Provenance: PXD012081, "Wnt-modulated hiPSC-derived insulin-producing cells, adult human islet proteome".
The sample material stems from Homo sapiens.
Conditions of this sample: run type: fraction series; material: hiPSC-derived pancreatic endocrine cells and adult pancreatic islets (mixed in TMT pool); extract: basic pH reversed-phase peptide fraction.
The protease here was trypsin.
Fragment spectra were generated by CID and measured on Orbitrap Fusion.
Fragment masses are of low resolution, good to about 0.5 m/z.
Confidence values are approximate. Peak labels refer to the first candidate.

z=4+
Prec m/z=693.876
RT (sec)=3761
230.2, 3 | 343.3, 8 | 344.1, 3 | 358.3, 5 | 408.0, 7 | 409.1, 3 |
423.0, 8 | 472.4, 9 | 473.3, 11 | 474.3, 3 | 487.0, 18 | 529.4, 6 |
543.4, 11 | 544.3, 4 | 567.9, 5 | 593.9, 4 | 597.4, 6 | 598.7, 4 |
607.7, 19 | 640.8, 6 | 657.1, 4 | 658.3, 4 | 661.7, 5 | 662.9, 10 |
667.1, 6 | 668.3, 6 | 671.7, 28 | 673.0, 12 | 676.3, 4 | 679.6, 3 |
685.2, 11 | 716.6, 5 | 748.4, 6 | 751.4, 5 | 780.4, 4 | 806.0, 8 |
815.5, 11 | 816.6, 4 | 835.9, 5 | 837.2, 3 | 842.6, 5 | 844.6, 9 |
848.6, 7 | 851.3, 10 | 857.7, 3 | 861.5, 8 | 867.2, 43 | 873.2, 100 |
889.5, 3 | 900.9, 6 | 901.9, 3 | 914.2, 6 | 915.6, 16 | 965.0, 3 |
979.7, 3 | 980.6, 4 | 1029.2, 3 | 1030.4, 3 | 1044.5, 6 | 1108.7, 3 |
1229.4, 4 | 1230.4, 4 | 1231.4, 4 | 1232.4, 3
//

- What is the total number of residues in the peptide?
  It has 19 residues.

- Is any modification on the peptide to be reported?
  Yes, it bears a TMT 6/10/11-plex tag on the N-terminus, a TMT 6/10/11-plex tag on K2 and carbamidomethylation on C8.

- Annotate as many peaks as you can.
  y6 (685.2) | y6++ (343.3) | y12++ (716.6) | y13++ (780.4) | y15++ (900.9) | y16++ (965.0) | b3++ (423.0) | b4++ (487.0) | b5++ (543.4) | b6++ (607.7) | b7++ (671.7) | b9++ (815.5) | b10++ (851.3) | b11++ (915.6) | b13++ (1044.5) | b15++ (1108.7) | b18+++ (867.2) | y5-NH3 (597.4) | y14++ or b3 (844.6)

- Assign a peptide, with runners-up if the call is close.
  (+229.16)-QK(+229.16)EQLQQC(+57.02)QAEEEAGLLRR (prob. 99%)

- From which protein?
  Serine/threonine-protein kinase TAO2 (TAOK2, Q9UL54), residues 616 to 634.

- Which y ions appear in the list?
  y6, y12, y13, y15 and y16.